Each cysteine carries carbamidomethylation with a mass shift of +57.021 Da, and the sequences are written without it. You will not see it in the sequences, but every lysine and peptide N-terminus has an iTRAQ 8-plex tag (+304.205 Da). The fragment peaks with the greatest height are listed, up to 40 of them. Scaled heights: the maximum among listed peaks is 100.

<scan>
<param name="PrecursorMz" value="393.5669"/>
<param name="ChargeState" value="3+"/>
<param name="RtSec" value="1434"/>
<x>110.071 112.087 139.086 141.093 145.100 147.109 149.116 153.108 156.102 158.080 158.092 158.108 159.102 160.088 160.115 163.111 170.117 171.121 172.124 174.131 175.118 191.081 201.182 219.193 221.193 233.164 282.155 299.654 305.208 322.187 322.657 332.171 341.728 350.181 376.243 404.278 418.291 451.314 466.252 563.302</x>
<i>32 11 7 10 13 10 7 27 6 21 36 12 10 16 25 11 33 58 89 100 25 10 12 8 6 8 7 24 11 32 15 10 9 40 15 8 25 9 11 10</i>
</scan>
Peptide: LPTPPHGR
P(correct): 95%
Not ruled out: none in contention
PTMs: only the fixed ones | Chemical formula: C46[13C]7H87N16[15N]O13 | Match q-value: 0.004 | Protein: Protein mesh (C7M84_003489, A0A423TMW9) | Location: 904-911 | Protein's organism: Penaeus vannamei | Observed mass: 1177.679 Da | Stretches of unproven order: P2-T3, P5-G7
Interpreted peaks: 158.092 -> y1-NH3, 110.071 -> imm H, 175.118 -> y1, 418.291 -> b1, 466.252 -> y4, 112.087 -> imm R-NH3, 563.302 -> y5, 282.155 -> y5(2+)

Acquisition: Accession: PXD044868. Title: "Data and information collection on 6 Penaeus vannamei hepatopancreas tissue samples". Organism: Penaeus vannamei. Enzymatic digestion was performed using trypsin. The mass spectrometer was Q Exactive HF.